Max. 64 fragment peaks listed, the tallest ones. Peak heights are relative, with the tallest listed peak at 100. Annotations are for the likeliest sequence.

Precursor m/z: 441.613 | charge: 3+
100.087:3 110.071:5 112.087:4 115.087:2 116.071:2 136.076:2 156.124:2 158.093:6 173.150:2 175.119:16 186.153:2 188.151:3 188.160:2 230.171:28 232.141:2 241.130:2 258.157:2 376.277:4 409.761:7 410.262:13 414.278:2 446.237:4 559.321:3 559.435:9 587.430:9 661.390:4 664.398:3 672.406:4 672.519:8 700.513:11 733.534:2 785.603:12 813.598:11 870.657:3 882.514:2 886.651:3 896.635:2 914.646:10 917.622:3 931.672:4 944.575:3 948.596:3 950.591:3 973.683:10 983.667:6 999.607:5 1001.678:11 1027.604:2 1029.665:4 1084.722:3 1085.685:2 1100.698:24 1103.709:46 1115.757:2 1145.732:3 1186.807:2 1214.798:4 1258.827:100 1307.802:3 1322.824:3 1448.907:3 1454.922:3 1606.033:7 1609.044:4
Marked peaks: 175.119 (y1 +R), 587.430 (b1 +[TMT6plex]-K[TMT6plex]), 700.513 (b2 +L), 813.598 (b3 +I), 914.646 (b4 +T), 1001.678 (b5 +S), 158.093 (y1-NH3), 258.157 (y2-CH4SO), 446.237 (y4-CH4SO), 559.321 (y5-CH4SO), 672.406 (y6-CH4SO), 896.635 (b4-H2O), 983.667 (b5-H2O), 1084.722 (b6-CH4SO), 559.435 (a1), 672.519 (a2), 785.603 (a3), 886.651 (a4), 973.683 (a5), 1322.824 (precursor), 112.087 (imm R-NH3), 230.171 (intact tag)
Assignment: [TMT6plex]-K[TMT6plex]LITSM[Oxidation]R
Est. probability: 99%
Not ruled out: nothing close
Chemical formula: C52[13C]8H109N13[15N]2O15S | Theoretical neutral mass: 1321.8157 Da | Bond coverage: 6 of 6 | From protein: Talin-1 (TLN1, Q9Y490)

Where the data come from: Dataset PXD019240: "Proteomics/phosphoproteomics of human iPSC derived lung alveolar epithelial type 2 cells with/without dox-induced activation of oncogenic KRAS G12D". Source species: Homo sapiens. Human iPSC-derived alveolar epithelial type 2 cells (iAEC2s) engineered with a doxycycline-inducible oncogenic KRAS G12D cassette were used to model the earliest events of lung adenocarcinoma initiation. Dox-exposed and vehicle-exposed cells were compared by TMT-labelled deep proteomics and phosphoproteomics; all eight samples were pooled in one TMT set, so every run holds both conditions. Sample details: strain: iPSC line with NKX2-1 GFP and SFTPC tdTomato reporters; material: iPSC-derived alveolar epithelial type 2 cells; genotype: doxycycline-inducible KRAS G12D in AAVS1; extract: whole proteome; tmt mix: doxycycline vs vehicle. Peptides were produced with trypsin as the protease. Instrument: Q Exactive HF-X. These are deconvoluted peaks, so an ion of higher charge, the precursor included, can appear at its 1+ m/z.